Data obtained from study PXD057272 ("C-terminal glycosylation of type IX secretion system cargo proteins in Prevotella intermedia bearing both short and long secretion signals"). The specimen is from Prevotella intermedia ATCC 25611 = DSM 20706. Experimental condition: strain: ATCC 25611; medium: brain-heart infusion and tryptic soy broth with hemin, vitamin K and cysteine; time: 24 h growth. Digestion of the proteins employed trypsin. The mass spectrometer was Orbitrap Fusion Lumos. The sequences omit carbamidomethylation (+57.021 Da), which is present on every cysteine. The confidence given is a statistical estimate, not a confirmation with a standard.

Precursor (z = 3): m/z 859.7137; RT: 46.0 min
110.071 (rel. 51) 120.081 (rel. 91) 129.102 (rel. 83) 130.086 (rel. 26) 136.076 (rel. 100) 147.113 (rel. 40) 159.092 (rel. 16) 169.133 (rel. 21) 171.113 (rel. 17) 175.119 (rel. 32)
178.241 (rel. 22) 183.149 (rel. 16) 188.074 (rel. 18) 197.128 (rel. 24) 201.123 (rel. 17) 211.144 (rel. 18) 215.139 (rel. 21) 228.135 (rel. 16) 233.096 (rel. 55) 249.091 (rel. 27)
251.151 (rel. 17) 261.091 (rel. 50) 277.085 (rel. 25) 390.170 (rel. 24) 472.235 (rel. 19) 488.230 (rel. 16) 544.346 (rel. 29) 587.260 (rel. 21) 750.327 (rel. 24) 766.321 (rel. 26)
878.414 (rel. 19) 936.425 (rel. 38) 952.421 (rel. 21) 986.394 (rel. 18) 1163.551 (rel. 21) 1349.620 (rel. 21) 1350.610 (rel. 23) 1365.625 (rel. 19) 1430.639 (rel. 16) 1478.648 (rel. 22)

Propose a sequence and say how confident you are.
M[Oxidation]ELDGYNFIEGENLSVYDHMGK, almost certain

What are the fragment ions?
| m/z | ion |
|---|---|
| 136.08 | immonium Y |
| 120.08 | immonium F |
| 129.10 | y1-H2O |
| 110.07 | immonium H |
| 147.11 | y1 |
| 936.43 | y8 |
| 249.09 | a2 |
| 130.09 | y1-NH3 |
| 277.09 | b2 |
| 390.17 | b3 |
| 750.33 | y6 |
| 1478.65 | y13 |
| 1349.62 | y12 |
| 587.26 | y5 |
| 1163.55 | y10 |
| 472.24 | y4 |
| 986.39 | b8 |
| 201.12 | int(LS) |
| 228.14 | int(NL) |

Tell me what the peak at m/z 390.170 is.
Peak m/z 390.170 -> b3: the first 3 residues (MEL), charge 1+.